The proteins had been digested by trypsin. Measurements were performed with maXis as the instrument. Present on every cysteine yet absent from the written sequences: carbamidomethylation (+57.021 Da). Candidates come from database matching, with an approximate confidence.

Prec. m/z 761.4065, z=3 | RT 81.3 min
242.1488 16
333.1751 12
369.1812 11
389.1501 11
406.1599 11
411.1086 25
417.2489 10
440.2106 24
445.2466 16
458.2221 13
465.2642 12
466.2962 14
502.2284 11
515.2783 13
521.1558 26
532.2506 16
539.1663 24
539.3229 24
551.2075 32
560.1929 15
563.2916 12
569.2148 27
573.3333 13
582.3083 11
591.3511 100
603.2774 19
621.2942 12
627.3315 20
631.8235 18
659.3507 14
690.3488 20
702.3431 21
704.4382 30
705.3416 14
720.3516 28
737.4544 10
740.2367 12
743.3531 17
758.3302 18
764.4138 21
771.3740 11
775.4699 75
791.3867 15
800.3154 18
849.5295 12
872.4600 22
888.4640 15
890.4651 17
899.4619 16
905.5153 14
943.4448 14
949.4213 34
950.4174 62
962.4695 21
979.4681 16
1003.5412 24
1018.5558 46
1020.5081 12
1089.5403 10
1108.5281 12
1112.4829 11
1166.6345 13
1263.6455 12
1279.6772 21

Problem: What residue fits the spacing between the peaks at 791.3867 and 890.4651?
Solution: Delta = 99.0784; match: valine (V) (residue mass 99.0684).

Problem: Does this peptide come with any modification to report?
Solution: No, there is none to report.

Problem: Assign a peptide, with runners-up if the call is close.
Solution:
- SLADAYVAVLNFNEALPYALK, 0.99

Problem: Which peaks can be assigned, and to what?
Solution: y5 (591.3511); y6 (704.4382); y7 (775.4699); y9 (1018.5558); y11 (1279.6772); b5 (458.2221); b6 (621.2942); b7 (720.3516); b8 (791.3867); b9 (890.4651); b10 (1003.5412); y11-NH3²⁺ (631.8235); b4-H2O (369.1812); b5-H2O (440.2106); b6-H2O (603.2774); b7-H2O (702.3431); b9-H2O (872.4600); internal-ALPY (445.2466)

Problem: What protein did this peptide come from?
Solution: Glutamyl-tRNA reductase (AT9943_LOCUS8175, A0A7G2EGJ3), residues 791 to 811 (not unique: other genes encoding it, 5).

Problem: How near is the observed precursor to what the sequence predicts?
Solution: That is an error of -0.8 ppm, since the calculated m/z is 761.4071.